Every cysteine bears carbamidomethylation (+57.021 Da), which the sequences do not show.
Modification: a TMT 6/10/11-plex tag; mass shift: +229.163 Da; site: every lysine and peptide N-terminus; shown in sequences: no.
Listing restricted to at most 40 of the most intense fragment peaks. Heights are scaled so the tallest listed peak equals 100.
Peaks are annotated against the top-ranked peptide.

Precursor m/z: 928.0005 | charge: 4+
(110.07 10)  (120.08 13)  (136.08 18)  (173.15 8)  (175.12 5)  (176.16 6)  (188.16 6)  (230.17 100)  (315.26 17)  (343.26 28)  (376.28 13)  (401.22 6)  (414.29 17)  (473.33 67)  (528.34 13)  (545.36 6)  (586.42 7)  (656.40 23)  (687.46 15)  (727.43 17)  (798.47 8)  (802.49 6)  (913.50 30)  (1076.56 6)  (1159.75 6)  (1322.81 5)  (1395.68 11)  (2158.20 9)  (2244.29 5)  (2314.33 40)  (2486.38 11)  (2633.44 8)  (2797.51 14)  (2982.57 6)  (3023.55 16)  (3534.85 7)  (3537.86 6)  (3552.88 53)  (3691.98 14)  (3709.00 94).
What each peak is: 376.28 [y1 +K], 473.33 [y2 +P], 586.42 [y3 +L], 687.46 [y4 +T], 802.49 [y5 +D], 1159.75 [y6 +K], 1322.81 [y7 +Y], 2314.33 [y13], 2486.38 [y15 +GD], 2633.44 [y16 +F], 2982.57 [y19 +ADY], 343.26 [b1 +L], 414.29 [b2 +A], 528.34 [b3 +N], 656.40 [b4 +Q], 727.43 [b5 +A], 798.47 [b6 +A], 913.50 [b7 +D], 1076.56 [b8 +Y], 1395.68 [b11 +FGD], 315.26 [a1], 3709.00 [p], 120.08 [imm. F], 136.08 [imm. Y], 230.17 [tag ion]
Ranking: {"LANQAADYFGDAFKQCQYKDTLPK": "99%"}
Modifications: only the fixed ones
Chemical formula: C157[13C]16H266N36[15N]4O47S
Calculated monoisotopic mass: 3707.9793 Da
Mass error: -1.7 ppm
Share of listed intensity explained: 77%
Backbone bonds with an ion: 17 of 23
Observed mass: 3707.973 Da

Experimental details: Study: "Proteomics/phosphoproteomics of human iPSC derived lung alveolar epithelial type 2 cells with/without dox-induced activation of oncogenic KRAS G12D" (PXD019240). The sample originates from Homo sapiens. Sample details: strain: iPSC line with NKX2-1 GFP and SFTPC tdTomato reporters; material: iPSC-derived alveolar epithelial type 2 cells; genotype: doxycycline-inducible KRAS G12D in AAVS1; extract: whole proteome; tmt mix: doxycycline vs vehicle. Digestion of the proteins employed trypsin. Recorded on Q Exactive HF-X. Peaks come from MaxQuant's processed lists, in which most multiply charged fragments are given as 1+.